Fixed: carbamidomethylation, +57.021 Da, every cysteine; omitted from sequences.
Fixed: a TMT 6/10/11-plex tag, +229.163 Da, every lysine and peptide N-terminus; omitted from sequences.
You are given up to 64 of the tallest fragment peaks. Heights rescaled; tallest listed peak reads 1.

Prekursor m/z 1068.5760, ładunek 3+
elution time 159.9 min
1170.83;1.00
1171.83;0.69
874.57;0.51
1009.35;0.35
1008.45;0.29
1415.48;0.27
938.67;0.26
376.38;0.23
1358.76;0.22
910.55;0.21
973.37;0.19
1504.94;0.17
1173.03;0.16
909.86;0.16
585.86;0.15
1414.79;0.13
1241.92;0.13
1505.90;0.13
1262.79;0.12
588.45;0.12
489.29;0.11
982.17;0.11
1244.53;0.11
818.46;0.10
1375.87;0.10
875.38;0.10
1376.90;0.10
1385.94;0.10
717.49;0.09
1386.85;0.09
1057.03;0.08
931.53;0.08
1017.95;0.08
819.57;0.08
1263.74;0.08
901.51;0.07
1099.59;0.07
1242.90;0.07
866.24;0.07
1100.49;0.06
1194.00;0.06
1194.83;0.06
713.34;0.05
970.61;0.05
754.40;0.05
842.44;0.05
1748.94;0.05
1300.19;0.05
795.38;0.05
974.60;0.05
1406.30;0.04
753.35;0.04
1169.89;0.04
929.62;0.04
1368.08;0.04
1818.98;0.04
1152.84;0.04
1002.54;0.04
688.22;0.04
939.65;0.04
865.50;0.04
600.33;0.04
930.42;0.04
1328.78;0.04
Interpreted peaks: y1 at 376.38 | y2 at 489.29 | y9^2+ at 585.86 | y3 at 588.45 | b4 at 600.33 | b5 at 713.34 | y4 at 717.49 | y5 at 818.46 | b6 at 842.44 | b13-18^2+ at 865.50 | b13^2+ at 874.57 | b14^2+ at 909.86 | b15-18^2+ at 929.62 | y6 at 931.53 | b15^2+ at 938.67 | b7 at 970.61 | b16-18^2+ at 973.37 | b16^2+ at 982.17 | y7 at 1002.54 | b17-18^2+ at 1008.45 | b18-18^2+ at 1057.03 | b8 at 1099.59 | b8 isotope at 1100.49 | y9-18 at 1152.84 | y9 at 1170.83 | y9 isotope at 1171.83 | b21^2+ at 1194.00 | y10 at 1241.92 | y10 isotope at 1242.90 | b22^2+ at 1244.53 | b9 at 1262.79 | b9 isotope at 1263.74 | y11 at 1328.78 | b10 at 1375.87 | b10 isotope at 1376.90 | y12 at 1385.94 | y12 isotope at 1386.85 | b25^2+ at 1414.79 | b11 at 1504.94 | b11 isotope at 1505.90 | b14 at 1818.98
Match: GIEALEQEYLENEAGSAPAALTEVIK [secure]
Chemical formula: C136[13C]8H233N31[15N]2O48
Theoretical neutral mass: 3202.7015 Da
Mass error: +1.5 ppm
Share of listed intensity explained: 74%
Backbone bonds with an ion: 20 of 25
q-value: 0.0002
Taxon: Paratrimastix pyriformis
Order not shown by the fragments: G1-A4, N12-E13, P18-A19

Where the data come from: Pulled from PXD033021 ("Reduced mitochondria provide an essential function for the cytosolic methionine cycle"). Sample: Paratrimastix pyriformis. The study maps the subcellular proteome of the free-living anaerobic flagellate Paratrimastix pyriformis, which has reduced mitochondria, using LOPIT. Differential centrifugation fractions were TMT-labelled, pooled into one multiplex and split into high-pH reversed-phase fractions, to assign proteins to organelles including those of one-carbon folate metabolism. The sample: material: cells; tmt channels: differential centrifugation subcellular fractions (LOPIT). Cleaved with trypsin. Note that the data were acquired on Orbitrap Fusion with CID fragmentation. MS2 resolution: low (0.5 m/z tolerance).